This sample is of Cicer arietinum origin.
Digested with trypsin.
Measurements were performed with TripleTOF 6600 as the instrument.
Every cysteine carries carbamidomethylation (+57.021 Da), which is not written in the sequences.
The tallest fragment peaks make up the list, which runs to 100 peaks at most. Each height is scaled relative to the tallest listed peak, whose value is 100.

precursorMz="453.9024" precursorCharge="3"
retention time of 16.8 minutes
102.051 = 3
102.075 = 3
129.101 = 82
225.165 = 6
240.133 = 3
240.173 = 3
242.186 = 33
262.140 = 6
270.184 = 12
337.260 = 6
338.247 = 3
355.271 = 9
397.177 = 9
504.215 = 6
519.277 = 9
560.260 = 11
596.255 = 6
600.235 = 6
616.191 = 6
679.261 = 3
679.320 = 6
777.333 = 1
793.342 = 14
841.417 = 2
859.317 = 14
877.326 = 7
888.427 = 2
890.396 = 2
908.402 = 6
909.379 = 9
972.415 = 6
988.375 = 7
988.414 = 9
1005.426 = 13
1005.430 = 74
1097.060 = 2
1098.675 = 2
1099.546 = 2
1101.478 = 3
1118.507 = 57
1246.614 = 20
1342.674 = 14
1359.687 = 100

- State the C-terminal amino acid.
  K = lysine.

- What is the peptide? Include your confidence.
  * LKLPDNCEKDK (almost certain)

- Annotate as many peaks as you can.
  262.14 -> y2 +DK; 519.28 -> y4 +EK; 679.32 -> y5 +C; 793.34 -> y6 +N; 397.18 -> y6++; 1005.43 -> y8 +PD; 1118.51 -> y9 +L; 1246.61 -> y10 +K; 242.19 -> b2 +LK; 355.27 -> b3 +L; 841.42 -> b7; 129.10 -> y1-H2O; 988.41 -> y8-NH3; 1101.48 -> y9-NH3; 337.26 -> b3-H2O; 338.25 -> b3-NH3; 1359.69 -> parent

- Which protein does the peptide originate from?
  Small heat shock protein, chloroplastic (LOC101507934, A0A1S2YCA8), residues 190 to 200.